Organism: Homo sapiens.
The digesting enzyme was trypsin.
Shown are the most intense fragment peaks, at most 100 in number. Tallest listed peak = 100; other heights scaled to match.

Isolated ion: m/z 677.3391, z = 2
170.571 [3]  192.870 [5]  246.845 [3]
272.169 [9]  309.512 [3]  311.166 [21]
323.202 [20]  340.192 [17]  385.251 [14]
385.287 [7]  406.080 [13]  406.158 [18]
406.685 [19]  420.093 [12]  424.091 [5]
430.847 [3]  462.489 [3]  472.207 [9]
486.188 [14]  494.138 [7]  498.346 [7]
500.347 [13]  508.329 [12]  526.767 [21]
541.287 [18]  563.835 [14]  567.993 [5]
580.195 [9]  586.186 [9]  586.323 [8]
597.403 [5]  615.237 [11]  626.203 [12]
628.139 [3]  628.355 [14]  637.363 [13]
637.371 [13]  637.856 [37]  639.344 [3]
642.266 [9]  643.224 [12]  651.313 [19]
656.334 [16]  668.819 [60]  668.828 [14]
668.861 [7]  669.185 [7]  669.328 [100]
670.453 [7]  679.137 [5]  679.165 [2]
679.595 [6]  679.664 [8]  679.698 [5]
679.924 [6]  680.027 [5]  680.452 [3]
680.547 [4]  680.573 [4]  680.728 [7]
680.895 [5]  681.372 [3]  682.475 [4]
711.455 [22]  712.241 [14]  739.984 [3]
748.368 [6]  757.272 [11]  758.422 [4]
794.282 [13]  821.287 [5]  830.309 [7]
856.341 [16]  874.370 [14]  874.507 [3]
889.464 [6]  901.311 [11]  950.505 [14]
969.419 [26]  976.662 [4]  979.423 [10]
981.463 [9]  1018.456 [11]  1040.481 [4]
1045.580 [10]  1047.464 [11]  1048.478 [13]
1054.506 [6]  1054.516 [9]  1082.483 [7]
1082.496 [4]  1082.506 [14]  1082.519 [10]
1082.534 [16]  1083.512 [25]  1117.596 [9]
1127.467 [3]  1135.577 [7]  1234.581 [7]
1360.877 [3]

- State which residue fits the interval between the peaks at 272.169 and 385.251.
  Observed difference: 113.082. Matching residue: leucine or isoleucine (L/I). Residue mass: 113.084.

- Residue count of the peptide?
  Peptide length = 10 residues.

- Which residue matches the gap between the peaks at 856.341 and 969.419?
  The spacing comes out at 113.078. That corresponds to leucine or isoleucine (L/I), residue mass 113.084.

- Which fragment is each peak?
  969.419 b7 | 1083.512 y8 | 711.455 y6 | 856.341 b6 | 628.355 precursor-H3PO4²⁺ | 1082.506 b8 | 385.251 y3 | 668.828 precursor-NH3²⁺ | 486.188 a3 | 626.203 b4-NH3 | 643.224 b4 | 757.272 b5 | 272.169 y2 | 498.346 y4 | 1054.506 a8 | 597.403 y5

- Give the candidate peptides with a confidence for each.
  - NRY[Phospho]ENVIIPR 0.99

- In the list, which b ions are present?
  b4, b5, b6, b7 and b8.

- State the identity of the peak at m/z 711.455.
  Identity of m/z 711.455: y6 - the last 6 residues (NVIIPR), charge 1+.